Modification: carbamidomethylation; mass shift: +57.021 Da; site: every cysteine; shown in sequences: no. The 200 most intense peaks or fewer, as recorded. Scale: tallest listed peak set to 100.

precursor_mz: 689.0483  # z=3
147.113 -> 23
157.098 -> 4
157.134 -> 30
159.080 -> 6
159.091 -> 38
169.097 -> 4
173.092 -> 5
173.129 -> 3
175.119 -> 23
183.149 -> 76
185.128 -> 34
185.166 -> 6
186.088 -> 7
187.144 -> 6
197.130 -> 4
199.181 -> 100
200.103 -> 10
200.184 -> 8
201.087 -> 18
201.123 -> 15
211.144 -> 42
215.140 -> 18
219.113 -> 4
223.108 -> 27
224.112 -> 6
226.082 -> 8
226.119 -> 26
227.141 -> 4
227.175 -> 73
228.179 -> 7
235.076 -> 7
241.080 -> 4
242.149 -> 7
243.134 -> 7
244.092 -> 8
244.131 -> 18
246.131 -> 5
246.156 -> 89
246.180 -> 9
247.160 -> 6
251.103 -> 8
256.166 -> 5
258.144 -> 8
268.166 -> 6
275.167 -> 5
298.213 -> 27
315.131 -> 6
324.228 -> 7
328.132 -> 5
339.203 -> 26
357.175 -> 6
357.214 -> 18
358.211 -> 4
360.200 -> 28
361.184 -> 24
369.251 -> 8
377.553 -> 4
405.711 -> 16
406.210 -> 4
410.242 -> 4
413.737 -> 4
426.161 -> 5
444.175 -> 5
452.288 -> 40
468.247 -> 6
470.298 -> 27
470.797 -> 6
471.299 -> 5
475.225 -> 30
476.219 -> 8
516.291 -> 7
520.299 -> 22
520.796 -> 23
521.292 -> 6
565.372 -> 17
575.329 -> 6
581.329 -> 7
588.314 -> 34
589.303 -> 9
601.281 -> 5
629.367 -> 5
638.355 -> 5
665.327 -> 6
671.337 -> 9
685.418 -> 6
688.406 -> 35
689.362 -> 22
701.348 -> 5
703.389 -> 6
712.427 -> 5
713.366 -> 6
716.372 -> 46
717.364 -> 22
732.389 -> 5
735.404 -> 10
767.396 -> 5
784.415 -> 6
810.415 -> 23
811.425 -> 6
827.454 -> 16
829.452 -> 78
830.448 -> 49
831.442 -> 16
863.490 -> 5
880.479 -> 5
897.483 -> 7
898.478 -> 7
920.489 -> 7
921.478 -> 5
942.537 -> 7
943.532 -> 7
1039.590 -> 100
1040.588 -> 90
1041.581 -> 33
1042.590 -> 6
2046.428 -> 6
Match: IIAATIEN[Deamidated]AQPILQIDNAR
Probability: 85%
Next best: none in contention
Precursor mass error: +0.8 ppm; Explained intensity: 69%; Species: Homo sapiens; Precursor neutral mass: 2064.123 Da; Order not fixed by the main ion series: I6-E7, A9-Q10
Ion assignments: int. IA-CO (157.134), int. AT (173.092), y_1 (175.119), int. PI-CO (183.149), int. IA (185.128), int. NA (186.088), int. TI-CO (187.144), int. TI-H2O (197.130), a_2 (199.181), int. AQ (200.103), a_2 isotope (200.184), int. PI (211.144), int. TI (215.140), int. QP (226.119), b_2 (227.175), b_2 isotope (228.179), int. LQ (242.149), int. IE (243.134), int. AAT (244.131), y_2 (246.156), y_2 isotope (247.160), int. IAA (256.166), b_3 (298.213), int. N[Deamidated]AQ (315.131), int. PIL (324.228), int. QPI (339.203), int. QID (357.175), int. IAAT (357.214), y_3 (360.200), b_4 (369.251), int. AQPI (410.242), int. EN[Deamidated]AQ (444.175), b_5-H2O (452.288), b_5 (470.298), b_5 isotope (471.299), y_4 (475.225), y_9 2+ (520.299), y_9 2+ isotope (520.796), b_6-H2O (565.372), y_10-H2O 2+ (575.329), y_5 (588.314), b_7 (712.427), y_6 (716.372), b_8 (827.454), y_7 (829.452), y_7 isotope (830.448), b_9-H2O (880.479), y_8 (942.537), y_8 isotope (943.532), y_9 (1039.590), y_9 isotope (1040.588)

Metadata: Source species: Escherichia coli. Experimental condition: material: seawater plankton. Proteins were digested with trypsin. Spectra from Q Exactive.